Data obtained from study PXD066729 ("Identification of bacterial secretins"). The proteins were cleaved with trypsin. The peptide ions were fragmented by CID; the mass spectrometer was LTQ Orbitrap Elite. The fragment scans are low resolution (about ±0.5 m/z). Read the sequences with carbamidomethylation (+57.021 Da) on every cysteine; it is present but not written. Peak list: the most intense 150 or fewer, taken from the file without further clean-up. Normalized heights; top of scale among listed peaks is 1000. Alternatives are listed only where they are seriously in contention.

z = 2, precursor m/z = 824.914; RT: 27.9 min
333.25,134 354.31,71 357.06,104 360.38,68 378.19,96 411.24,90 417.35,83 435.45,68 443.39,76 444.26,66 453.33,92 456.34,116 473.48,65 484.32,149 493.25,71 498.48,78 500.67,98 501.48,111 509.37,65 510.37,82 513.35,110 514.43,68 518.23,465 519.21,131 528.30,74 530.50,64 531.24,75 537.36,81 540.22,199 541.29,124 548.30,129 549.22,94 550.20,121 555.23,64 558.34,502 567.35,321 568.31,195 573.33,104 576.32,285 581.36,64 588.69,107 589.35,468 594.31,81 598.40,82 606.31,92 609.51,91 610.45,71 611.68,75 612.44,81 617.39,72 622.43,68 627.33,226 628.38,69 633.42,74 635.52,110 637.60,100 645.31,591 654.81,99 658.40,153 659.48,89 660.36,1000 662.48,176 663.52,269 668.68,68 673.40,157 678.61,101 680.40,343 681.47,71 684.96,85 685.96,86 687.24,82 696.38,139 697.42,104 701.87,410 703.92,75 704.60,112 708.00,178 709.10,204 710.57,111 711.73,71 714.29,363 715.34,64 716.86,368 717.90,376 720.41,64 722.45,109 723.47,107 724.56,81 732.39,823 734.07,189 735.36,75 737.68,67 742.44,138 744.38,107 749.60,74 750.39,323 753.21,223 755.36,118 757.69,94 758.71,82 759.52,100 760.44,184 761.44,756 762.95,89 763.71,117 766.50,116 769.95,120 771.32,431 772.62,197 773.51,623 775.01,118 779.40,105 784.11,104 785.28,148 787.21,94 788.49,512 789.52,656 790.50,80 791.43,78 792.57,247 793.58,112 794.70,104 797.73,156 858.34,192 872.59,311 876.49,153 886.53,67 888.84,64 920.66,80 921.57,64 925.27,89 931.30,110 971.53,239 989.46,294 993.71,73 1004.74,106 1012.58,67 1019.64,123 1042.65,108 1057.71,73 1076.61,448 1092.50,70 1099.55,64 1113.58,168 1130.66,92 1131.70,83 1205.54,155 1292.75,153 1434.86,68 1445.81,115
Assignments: 333.25 (y3), 518.23 (y5), 589.35 (y6), 660.36 (y7), 773.51 (y8), 872.59 (y9), 1019.64 (y10), 510.37 (y10++), 1076.61 (y11), 1205.54 (y12), 1292.75 (y13), 1434.86 (y15), 717.90 (y15++), 573.33 (b6), 876.49 (b9), 989.46 (b10), 1445.81 (b15), 555.23 (b6-H2O), 612.44 (b7-H2O), 971.53 (b10-H2O), 1113.58 (b12-H2O), 519.21 (y5 M+1)
Rank 1: TIAASEGM[Oxidation]VIAAGQEGK
Confidence in the match: secure
Mods: oxidation on M8 | Calculated mass: 1647.8138 Da | Share of listed intensity explained: 24% | Bonds covered: 12 of 16 | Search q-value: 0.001 | From protein: CDP-diacylglycerol--glycerol-3-phosphate 3-phosphatidyltransferase (pgsA, Q1D3I1) | Location: 110-126